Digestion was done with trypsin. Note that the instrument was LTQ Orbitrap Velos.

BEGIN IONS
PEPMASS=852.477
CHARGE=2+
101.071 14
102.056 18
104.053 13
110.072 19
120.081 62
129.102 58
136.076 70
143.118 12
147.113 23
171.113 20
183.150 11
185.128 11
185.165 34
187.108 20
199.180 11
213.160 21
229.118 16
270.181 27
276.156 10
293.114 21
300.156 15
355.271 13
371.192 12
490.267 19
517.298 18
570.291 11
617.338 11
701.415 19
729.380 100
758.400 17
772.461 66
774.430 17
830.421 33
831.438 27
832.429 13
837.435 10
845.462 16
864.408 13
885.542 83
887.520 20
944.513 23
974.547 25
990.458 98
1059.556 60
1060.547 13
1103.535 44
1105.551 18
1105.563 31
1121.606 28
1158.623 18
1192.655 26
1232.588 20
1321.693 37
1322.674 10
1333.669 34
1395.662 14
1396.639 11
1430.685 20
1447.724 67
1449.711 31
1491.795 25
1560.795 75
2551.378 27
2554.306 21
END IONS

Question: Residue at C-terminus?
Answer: Lysine, i.e. K.

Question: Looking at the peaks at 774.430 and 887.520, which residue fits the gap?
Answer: The match is leucine or isoleucine (L/I): gap 113.090, residue mass 113.084.

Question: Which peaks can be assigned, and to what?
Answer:
101.071: imm Q
102.056: imm E
120.081: imm F
185.165: a2
213.160: b2
270.181: b3
774.430: y7
887.520: y8
974.547: y9
1121.606: y10
1192.655: y11
1321.693: y12
1322.674: b13
1491.795: y14

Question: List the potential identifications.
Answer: LVGLEAFSLAFSSVQK(+8) [very high]

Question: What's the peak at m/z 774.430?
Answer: The annotation at m/z 774.430 is y7, which stands for the last 7 residues (AFSSVQK), charge 1+.

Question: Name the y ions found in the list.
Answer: y7, y8, y9, y10, y11, y12 and y14.